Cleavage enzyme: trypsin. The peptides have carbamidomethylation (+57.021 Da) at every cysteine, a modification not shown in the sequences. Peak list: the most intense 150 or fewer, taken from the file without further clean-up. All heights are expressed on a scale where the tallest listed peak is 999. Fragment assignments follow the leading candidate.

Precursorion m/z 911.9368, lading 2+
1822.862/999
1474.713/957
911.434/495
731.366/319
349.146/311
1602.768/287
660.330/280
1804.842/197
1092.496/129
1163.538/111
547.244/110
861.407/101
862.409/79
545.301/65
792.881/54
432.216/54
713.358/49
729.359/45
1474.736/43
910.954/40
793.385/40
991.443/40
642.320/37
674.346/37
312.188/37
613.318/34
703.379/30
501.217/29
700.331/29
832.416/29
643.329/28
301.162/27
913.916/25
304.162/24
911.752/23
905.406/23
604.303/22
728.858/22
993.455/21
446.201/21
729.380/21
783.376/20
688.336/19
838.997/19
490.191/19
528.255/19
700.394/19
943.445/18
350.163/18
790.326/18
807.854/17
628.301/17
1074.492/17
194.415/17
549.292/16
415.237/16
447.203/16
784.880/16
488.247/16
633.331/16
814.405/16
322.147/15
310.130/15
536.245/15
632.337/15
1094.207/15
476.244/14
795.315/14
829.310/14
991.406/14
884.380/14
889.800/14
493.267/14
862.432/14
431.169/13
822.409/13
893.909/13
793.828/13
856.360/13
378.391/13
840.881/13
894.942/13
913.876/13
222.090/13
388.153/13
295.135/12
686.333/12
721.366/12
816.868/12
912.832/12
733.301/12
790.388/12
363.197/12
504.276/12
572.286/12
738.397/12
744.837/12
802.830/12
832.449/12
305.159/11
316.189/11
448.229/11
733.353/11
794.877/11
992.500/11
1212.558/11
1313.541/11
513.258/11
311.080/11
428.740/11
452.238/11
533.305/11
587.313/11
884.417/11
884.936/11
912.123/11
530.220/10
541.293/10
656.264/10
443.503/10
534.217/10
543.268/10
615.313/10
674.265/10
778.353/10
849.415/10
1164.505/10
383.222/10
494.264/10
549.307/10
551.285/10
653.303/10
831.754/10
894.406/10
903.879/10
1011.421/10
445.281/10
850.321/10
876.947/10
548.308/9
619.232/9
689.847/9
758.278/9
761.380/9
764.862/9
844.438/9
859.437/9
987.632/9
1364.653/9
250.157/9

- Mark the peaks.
  304.162 -> y2; 432.216 -> y3; 545.301 -> y4; 674.346 -> y5; 991.443 -> y8; 1163.538 -> y10; 1474.713 -> y13; 1602.768 -> y14; 349.146 -> b3; 446.201 -> b4; 547.244 -> b5; 660.330 -> b6; 731.366 -> b7; 832.416 -> b8; 1092.496 -> b10; 728.858 -> y13-H2O++; 792.881 -> y14-H2O++; 530.220 -> b5-NH3; 642.320 -> b6-H2O; 713.358 -> b7-H2O; 814.405 -> b8-H2O; 943.445 -> b9-H2O; 1074.492 -> b10-H2O; 632.337 -> a6; 1822.862 -> p; 312.188 -> int. PTL; 613.318 -> int. PTLATE; 793.385 -> y14-H2O++ 13C

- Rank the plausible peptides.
  GYQPTLATEMGELQER
Est. probability: 99%